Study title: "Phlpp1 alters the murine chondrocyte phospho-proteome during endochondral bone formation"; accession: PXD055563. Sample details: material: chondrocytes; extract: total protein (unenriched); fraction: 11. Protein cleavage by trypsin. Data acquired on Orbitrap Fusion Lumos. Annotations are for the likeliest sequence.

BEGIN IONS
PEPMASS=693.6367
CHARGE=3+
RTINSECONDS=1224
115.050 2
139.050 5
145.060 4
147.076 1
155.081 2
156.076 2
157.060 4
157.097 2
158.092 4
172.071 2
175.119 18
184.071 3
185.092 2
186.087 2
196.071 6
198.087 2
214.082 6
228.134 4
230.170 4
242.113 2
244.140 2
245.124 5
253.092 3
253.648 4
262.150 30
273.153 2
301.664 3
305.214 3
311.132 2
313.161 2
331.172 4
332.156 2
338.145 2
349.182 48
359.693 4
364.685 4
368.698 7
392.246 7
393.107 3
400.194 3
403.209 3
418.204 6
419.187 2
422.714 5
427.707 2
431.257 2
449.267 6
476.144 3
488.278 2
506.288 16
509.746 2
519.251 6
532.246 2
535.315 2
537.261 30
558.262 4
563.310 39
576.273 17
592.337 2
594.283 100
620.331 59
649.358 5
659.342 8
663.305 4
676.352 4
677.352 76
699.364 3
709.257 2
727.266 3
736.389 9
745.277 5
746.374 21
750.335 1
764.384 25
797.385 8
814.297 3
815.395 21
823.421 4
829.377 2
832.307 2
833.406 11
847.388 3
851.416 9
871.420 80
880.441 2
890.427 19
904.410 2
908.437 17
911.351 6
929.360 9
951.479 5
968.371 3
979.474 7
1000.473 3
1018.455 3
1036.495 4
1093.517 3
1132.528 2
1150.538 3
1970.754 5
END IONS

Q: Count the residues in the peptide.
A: Residues: 22.

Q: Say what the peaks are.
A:
y6: 594.283
b6: 677.352
b5: 620.331
y3: 349.182
b4: 563.310
y2: 262.150
y5: 537.261
b7: 764.384
b7-H2O: 746.374
b9-H2O: 890.427
y1: 175.119
y6-H2O: 576.273
b9: 908.437
b3: 506.288
b8-H2O: 833.406
a7: 736.389
b8: 851.416
y9: 929.360
b6-H2O: 659.342
b1: 392.246
b10: 979.474
y9-H2O: 911.351
y4-H2O: 418.204
y5-H2O: 519.251
b2: 449.267
a10: 951.479
y7: 745.277
a6: 649.358
y2-NH3: 245.124
b11: 1036.495
y3-H2O: 331.172
a8: 823.421
int. GS: 145.060
y1-NH3: 158.092
b12: 1093.517
y7-H2O: 727.266
y10-H2O: 968.371
y8-H2O: 814.297
b13: 1150.538
int. GPSC[+47.9847]: 393.107
tag ion: 305.214
a5: 592.337
y3-NH3: 332.156
b13-H2O: 1132.528
int. GAG: 186.087
int. PS-CO: 157.097
int. GPS: 242.113
b3-H2O: 488.278
y2-H2O: 244.140
int. PS: 185.092
b2-H2O: 431.257
y4-NH3: 419.187
int. GGG: 172.071
int. GP: 155.081
int. GG: 115.050
y8: 832.307
a4: 535.315
a9: 880.441

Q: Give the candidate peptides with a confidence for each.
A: [+304.2071]-SGGGGGSSGAGGGPSC[+47.9847]GTSSSR - good, 90%

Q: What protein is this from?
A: Signal peptidase complex subunit 2 (Spcs2, Q9CYN2), residues 11 to 32.

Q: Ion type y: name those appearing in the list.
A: y1, y2, y3, y5, y6, y7, y8 and y9.

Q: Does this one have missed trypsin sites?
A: No, none.

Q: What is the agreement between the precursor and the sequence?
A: Calculation gives m/z 693.6370, hence an error of -0.4 ppm.